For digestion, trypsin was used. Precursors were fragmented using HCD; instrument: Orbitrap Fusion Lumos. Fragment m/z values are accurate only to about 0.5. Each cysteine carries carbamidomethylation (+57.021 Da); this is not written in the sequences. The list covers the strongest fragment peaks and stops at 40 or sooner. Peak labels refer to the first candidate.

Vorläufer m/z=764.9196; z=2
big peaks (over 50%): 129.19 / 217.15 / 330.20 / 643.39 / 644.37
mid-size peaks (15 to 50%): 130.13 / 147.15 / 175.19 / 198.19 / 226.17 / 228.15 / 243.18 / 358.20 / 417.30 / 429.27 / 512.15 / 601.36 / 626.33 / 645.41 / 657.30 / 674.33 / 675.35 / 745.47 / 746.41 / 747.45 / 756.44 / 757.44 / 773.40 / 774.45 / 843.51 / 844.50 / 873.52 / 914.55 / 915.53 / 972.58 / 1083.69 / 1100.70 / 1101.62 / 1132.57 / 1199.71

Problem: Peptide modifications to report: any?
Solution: No modifications to list.

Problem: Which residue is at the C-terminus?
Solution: Lysine, written K.

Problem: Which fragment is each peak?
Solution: y1-H2O (129.19), y1 (147.15), b2 (217.15), b3 (330.20), b4 (429.27), y6 (745.47), y7 (873.52), y8 (972.58), y9 (1100.70), y9 isotope (1101.62), y10 (1199.71)

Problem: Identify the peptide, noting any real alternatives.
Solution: SELVQVQNQLKDK
Certainty: confident
Other contenders: nothing close

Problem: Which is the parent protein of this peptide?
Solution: Uncharacterized protein (A0A913XCH2), residues 1122 to 1134; the same sequence is also encoded elsewhere (other genes: 1).

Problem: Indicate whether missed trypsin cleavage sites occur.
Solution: Number missed: 1, directly after K11.